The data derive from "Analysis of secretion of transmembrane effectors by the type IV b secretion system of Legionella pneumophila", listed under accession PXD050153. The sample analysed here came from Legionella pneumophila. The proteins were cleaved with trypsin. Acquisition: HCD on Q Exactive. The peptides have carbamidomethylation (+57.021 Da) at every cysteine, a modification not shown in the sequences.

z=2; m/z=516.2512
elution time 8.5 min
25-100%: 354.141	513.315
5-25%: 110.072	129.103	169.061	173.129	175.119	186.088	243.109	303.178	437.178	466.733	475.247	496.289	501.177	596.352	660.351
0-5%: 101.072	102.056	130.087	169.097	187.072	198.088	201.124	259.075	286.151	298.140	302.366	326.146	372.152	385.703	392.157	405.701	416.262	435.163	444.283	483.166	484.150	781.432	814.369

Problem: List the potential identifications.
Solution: EGGQM[+15.9949]PIQR
Confidence: very strong

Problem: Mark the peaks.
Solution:
513.315,y4
354.141,b4-H2O
660.351,y5
303.178,y2
243.109,GGQ internal
175.119,y1
501.177,b5-H2O
186.088,GQ internal
596.352,y5-CH4SO
169.061,b2-H2O
496.289,y4-NH3
286.151,y2-NH3
416.262,y3
102.056,a1
101.072,immonium Q
781.432,y7-CH4SO
372.152,b4
187.072,b2